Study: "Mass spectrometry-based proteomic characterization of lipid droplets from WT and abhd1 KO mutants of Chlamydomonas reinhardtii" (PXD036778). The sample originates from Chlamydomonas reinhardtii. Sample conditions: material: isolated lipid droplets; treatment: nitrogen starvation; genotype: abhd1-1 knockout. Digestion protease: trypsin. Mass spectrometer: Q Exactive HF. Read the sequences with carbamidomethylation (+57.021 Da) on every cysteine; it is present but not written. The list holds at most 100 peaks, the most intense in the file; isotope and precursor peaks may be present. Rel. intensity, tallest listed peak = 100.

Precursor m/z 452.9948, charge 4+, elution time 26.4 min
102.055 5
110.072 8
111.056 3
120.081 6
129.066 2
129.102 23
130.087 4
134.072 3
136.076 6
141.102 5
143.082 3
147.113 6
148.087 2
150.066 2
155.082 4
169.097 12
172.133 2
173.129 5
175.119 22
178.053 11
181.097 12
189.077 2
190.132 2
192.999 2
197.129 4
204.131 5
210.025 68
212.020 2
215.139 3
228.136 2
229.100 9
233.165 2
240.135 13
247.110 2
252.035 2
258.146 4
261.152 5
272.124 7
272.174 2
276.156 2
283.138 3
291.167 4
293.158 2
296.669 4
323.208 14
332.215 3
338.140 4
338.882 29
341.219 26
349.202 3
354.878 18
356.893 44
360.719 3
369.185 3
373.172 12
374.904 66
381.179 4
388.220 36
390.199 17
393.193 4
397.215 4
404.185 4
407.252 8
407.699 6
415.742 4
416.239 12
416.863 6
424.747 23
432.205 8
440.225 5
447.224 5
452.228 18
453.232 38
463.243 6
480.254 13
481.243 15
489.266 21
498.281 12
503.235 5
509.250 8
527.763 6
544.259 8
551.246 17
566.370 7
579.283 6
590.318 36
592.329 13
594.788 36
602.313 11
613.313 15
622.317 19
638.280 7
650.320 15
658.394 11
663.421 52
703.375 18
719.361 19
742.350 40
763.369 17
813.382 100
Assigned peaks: 147.113 = y1+ +K, 276.156 = y2+ +E, 390.199 = y3+ +N, 590.318 = y5+ +SI, 719.361 = y6+ +E, 481.243 = y8++ +EI, 407.252 = b3+ +RLH, 204.131 = b3++, 261.152 = b4++ +N, 592.329 = b5+ +A, 296.669 = b5++, 360.719 = b6++ +K, 424.747 = b7++ +Q, 489.266 = b8++ +E, 129.102 = y1-H2O+, 130.087 = y1-NH3+, 258.146 = y2-H2O+, 373.172 = y3-NH3+, 415.742 = b7-H2O++, 416.239 = b7-NH3++, 480.254 = b8-H2O++, 102.055 = Imm-E, 110.072 = Imm-H
Candidate peptides:
1) RLHNAKQEIESINEK: firm, 99%
Modified residues: none
Formula: C76H129N25O26
Calculated mass: 1807.9541 Da
Mass error: -2.2 ppm
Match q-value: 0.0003
Protein: Guanylate kinase 1 (CHLRE_09g394102v5, A0A2K3DEF1)
Protein's organism: Chlamydomonas reinhardtii